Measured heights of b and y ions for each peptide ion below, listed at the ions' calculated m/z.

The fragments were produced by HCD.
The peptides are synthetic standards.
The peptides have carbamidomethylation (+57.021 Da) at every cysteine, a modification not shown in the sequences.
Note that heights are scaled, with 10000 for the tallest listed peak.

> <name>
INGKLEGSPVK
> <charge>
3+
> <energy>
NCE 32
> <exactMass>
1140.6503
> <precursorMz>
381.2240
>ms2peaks
147.113 <6201> (y1)
172.121 <300> (y3 2+)
228.134 <500> (b2)
246.181 <1300> (y2)
285.156 <100> (b3)
343.234 <7100> (y3)
365.211 <100> (y7 2+)
413.251 <1500> (b4)
429.258 <1500> (y8 2+)
430.266 <1200> (y4)
457.769 <2200> (y9 2+)
487.287 <4800> (y5)
514.790 <2200> (y10 2+)
616.330 <6401> (y6)
712.399 <500> (b7)
729.414 <10000> (y7)
799.431 <200> (b8)
857.509 <500> (y8)
914.531 <500> (y9)
END

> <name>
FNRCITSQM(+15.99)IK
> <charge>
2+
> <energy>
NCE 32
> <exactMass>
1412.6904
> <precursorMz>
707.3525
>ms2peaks
147.113 <10000> (y1)
260.197 <5386> (y2)
262.119 <1538> (b2)
396.695 <1538> (b6 2+)
407.232 <3076> (y3)
418.220 <2307> (b3)
504.240 <3845> (b8 2+)
577.758 <3076> (b9 2+)
578.250 <3845> (b4)
622.323 <1538> (y5)
691.334 <5386> (b5)
723.371 <2307> (y6)
792.382 <5386> (b6)
879.414 <3076> (b7)
996.485 <1538> (y8)
1007.473 <10000> (b8)
1154.508 <4614> (b9)
1267.592 <1538> (b10)
END

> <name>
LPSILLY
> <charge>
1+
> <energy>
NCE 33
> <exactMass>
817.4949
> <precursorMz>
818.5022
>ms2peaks
182.081 <200> (y1)
211.144 <1200> (b2)
295.165 <500> (y2)
298.176 <7202> (b3)
411.260 <10000> (b4)
524.344 <6201> (b5)
637.428 <1100> (b6)
705.418 <600> (y6)
END

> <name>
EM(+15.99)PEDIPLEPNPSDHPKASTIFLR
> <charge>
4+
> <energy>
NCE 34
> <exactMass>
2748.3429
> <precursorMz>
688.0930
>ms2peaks
175.119 <1000> (y1)
277.085 <1200> (b2)
288.203 <200> (y2)
374.138 <200> (b3)
435.271 <400> (y3)
468.287 <100> (y8 2+)
490.268 <400> (y13 3+)
503.181 <100> (b4)
516.814 <800> (y9 2+)
548.355 <300> (y4)
560.634 <500> (y15 3+)
585.343 <1100> (y10 2+)
618.208 <1000> (b5)
642.857 <300> (y11 2+)
649.403 <300> (y5)
686.373 <500> (y12 2+)
731.292 <4500> (b6)
734.899 <10000> (y13 2+)
736.435 <900> (y6)
791.920 <1600> (y14 2+)
807.472 <1000> (y7)
828.344 <100> (b7)
840.447 <7002> (y15 2+)
904.968 <500> (y16 2+)
935.567 <600> (y8)
941.428 <300> (b8)
961.510 <400> (y17 2+)
1010.037 <800> (y18 2+)
1032.620 <4399> (y9)
1070.471 <100> (b9)
1169.679 <900> (y10)
1284.706 <200> (y11)
1468.791 <300> (y13)
END

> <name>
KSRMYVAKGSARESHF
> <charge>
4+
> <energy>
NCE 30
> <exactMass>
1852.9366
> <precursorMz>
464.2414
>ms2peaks
166.086 <6362> (y1)
303.145 <606> (y2)
333.673 <909> (b5 2+)
340.174 <606> (y9 3+)
363.853 <1212> (y10 3+)
383.207 <1212> (b6 2+)
390.177 <606> (y3)
396.876 <606> (y11 3+)
418.726 <1818> (b7 2+)
445.709 <5151> (y8 2+)
482.773 <909> (b8 2+)
503.276 <606> (b4)
509.757 <4546> (y9 2+)
517.940 <909> (b14 3+)
545.275 <7271> (y10 2+)
563.627 <3635> (b15 3+)
575.955 <10000> (y15 3+)
594.810 <1212> (y11 2+)
666.339 <909> (b5)
676.341 <303> (y12 2+)
765.408 <606> (b6)
776.407 <303> (b14 2+)
836.445 <909> (b7)
890.411 <2122> (y8)
END

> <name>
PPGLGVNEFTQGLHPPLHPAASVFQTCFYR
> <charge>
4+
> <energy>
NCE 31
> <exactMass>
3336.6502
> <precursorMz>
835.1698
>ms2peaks
175.119 <700> (y1)
195.113 <200> (b2)
485.251 <200> (y3)
521.308 <300> (b6)
631.332 <1801> (b18 3+)
635.351 <300> (b7)
645.281 <1200> (y4)
687.362 <1801> (b20 3+)
711.041 <1899> (b21 3+)
723.845 <1700> (y12 2+)
724.370 <2800> (b14 2+)
740.052 <1300> (b22 3+)
746.329 <2600> (y5)
764.394 <1400> (b8)
773.074 <300> (b23 3+)
864.783 <300> (b25 3+)
874.388 <2900> (y6)
877.965 <3301> (b17 2+)
897.443 <200> (y15 2+)
898.466 <700> (b26 3+)
911.462 <600> (b9)
945.970 <4900> (y16 2+)
946.494 <10000> (b18 2+)
1012.510 <200> (b10)
1014.499 <900> (y17 2+)
1021.456 <5898> (y7)
1066.058 <200> (b21 2+)
1099.552 <700> (y19 2+)
1120.524 <1500> (y8)
1163.581 <200> (y20 2+)
1197.590 <600> (b12)
1207.556 <2100> (y9)
1278.594 <2600> (y10)
1310.674 <1100> (b13)
1349.631 <800> (y11)
1446.683 <1700> (y12)
1447.733 <2400> (b14)
END

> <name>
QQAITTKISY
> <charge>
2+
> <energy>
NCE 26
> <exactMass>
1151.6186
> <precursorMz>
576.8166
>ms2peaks
182.081 <8599> (y1)
257.124 <2200> (b2)
269.113 <4600> (y2)
328.162 <1200> (b3)
382.197 <600> (y3)
386.222 <100> (b7 2+)
413.239 <400> (y7 2+)
441.246 <500> (b4)
442.764 <300> (b8 2+)
510.292 <1300> (y4)
512.787 <300> (y9 2+)
611.340 <2500> (y5)
643.341 <200> (b6)
712.388 <10000> (y6)
771.436 <400> (b7)
825.472 <2500> (y7)
884.520 <800> (b8)
896.509 <3999> (y8)
END

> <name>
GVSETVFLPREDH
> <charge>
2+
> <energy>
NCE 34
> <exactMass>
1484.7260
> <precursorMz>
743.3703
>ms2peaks
156.077 <1801> (y1)
157.097 <3701> (b2)
244.129 <1899> (b3)
271.104 <500> (y2)
373.172 <500> (b4)
383.696 <300> (y6 2+)
474.219 <1100> (b5)
557.288 <600> (y9 2+)
573.288 <400> (b6)
653.300 <8501> (y5)
766.384 <4399> (y6)
913.453 <10000> (y7)
1012.521 <3799> (y8)
1113.569 <3601> (y9)
1242.611 <800> (y10)
1329.643 <1400> (y11)
1330.664 <1700> (b12)
END

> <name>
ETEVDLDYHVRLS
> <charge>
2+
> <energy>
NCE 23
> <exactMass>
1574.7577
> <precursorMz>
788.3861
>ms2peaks
231.098 <1300> (b2)
360.140 <2500> (b3)
375.235 <2500> (y3)
459.209 <900> (b4)
474.303 <1700> (y4)
501.772 <400> (y8 2+)
559.285 <500> (y9 2+)
574.235 <1000> (b5)
608.820 <1000> (y10 2+)
611.362 <1801> (y5)
673.341 <3301> (y11 2+)
679.323 <4600> (b11 2+)
687.320 <800> (b6)
723.865 <900> (y12 2+)
735.865 <10000> (b12 2+)
774.426 <2400> (y6)
802.346 <800> (b7)
889.453 <2800> (y7)
1002.537 <2000> (y8)
1102.469 <600> (b9)
1117.564 <4299> (y9)
1201.537 <1100> (b10)
1216.632 <900> (y10)
END

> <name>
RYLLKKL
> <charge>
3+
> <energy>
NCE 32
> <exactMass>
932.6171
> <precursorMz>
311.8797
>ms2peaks
132.102 <500> (y1)
251.192 <300> (y4 2+)
260.197 <4299> (y2)
320.172 <10000> (b2)
388.292 <1600> (y3)
433.256 <4099> (b3)
501.376 <300> (y4)
546.340 <1100> (b4)
674.435 <1200> (b5)
END